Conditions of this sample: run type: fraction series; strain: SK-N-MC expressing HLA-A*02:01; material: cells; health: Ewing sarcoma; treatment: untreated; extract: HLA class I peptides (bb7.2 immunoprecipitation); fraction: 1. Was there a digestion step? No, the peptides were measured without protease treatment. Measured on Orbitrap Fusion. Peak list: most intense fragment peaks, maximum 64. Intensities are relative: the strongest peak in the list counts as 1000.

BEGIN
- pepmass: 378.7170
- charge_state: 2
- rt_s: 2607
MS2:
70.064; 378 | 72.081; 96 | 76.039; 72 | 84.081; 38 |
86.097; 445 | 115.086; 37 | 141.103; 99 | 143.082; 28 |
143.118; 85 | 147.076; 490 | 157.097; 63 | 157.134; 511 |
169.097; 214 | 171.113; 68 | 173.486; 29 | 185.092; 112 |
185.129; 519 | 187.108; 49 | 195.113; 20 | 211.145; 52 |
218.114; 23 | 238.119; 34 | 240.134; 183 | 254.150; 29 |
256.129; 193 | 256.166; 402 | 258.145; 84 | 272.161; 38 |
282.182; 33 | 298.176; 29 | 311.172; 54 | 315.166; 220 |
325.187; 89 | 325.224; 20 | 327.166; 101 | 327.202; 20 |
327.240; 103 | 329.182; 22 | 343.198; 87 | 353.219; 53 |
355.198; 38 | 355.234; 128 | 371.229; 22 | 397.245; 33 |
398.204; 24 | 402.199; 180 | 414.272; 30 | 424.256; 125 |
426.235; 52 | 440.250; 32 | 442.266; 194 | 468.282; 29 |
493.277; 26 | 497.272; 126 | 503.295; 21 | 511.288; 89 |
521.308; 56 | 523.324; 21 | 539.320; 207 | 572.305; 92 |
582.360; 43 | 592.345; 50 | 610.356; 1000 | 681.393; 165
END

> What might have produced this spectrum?
ALAVSPAAG (99%)

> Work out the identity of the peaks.
y1 76.039 | y2 147.076 | y3 218.114 | y4 315.166 | y5 402.199 | y7 572.305 | b2 185.129 | b3 256.166 | b4 355.234 | b5 442.266 | b6 539.320 | b7 610.356 | b8 681.393 | b5-H2O 424.256 | b6-H2O 521.308 | b7-H2O 592.345 | a2 157.134 | a4 327.240 | a5 414.272 | a7 582.360 | int(AA-CO) 115.086 | int(PA-CO) 141.103 | int(AA) 143.082 | int(AV-CO) 143.118 | int(SP-CO) 157.097 | int(PA) 169.097 | int(AV) 171.113 | int(SP) 185.092 | int(VS) 187.108 | int(SPA-H2O) 238.119 | int(PAA) 240.134 | int(SPA) 256.129 | int(AVS) 258.145 | int(SPAA) 327.166 | int(AVSP) 355.198 | int(LAVS) 371.229 | immonium P 70.064 | immonium V 72.081 | immonium L/I 86.097

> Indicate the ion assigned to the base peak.
The ion observed at m/z 610.356 is b7. It represents the first 7 residues (ALAVSPA), charge 1+.

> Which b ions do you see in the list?
b2, b3, b4, b5, b6, b7 and b8.